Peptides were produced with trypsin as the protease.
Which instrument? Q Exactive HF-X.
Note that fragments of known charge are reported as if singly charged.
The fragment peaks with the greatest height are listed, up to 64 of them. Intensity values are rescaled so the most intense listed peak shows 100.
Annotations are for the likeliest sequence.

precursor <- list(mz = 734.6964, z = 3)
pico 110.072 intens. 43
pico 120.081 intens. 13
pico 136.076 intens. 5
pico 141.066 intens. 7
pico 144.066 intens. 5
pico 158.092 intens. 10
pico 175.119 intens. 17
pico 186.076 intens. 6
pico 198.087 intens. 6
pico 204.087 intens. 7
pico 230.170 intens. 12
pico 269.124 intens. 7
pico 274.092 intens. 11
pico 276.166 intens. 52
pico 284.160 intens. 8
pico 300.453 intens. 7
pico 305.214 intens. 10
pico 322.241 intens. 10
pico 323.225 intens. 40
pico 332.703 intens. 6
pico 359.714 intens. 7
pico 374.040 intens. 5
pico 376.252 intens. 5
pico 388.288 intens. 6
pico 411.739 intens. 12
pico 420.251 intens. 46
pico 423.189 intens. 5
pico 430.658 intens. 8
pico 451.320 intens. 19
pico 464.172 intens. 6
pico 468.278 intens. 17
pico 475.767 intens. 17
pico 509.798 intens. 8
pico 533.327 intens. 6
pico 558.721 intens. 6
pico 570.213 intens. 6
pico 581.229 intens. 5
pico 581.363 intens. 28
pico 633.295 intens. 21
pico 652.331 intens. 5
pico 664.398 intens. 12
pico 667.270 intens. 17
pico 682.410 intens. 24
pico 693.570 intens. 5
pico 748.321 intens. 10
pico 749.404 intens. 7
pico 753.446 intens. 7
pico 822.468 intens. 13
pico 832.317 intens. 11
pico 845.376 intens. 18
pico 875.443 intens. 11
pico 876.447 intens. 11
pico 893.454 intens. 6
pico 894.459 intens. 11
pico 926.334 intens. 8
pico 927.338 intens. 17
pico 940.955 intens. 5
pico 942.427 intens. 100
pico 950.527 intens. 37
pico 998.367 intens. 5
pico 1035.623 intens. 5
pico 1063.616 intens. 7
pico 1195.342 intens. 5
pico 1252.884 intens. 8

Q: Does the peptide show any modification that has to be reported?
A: Yes, the peptide is modified: a TMTpro tag on the N-terminus and phosphorylation on S5.

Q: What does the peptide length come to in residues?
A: A total of 16 residues.

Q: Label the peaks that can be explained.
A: 175.119 [y(1)], 276.166 [y(2)], 633.295 [y(5)], 748.321 [y(6)], 845.376 [y(7)], 423.189 [y(7)++], 942.427 [y(8)], 468.278 [b(1)], 581.363 [b(2)], 682.410 [b(3)], 753.446 [b(4)], 158.092 [y(1)-NH3], 664.398 [b(3)-H2O], 822.468 [b(5)-H3PO4], 950.527 [b(6)-H3PO4], 1063.616 [b(7)-H3PO4], 570.213 [int(PDNQD)], 667.270 [int(PPDNQD)], 136.076 [immonium Y], 305.214 [whole tag]

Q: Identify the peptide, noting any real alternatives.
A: [TMTpro]-YLTAS[Phospho]QLVPPDNQDTR, 99%

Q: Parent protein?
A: Phosphatidylinositol 4-kinase alpha (PI4KA, P42356), residues 1420 to 1435.

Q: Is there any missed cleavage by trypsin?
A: Zero missed sites.

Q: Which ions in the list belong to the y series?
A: y1, y2, y5, y6, y7 and y8.

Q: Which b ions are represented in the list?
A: b1, b2, b3 and b4.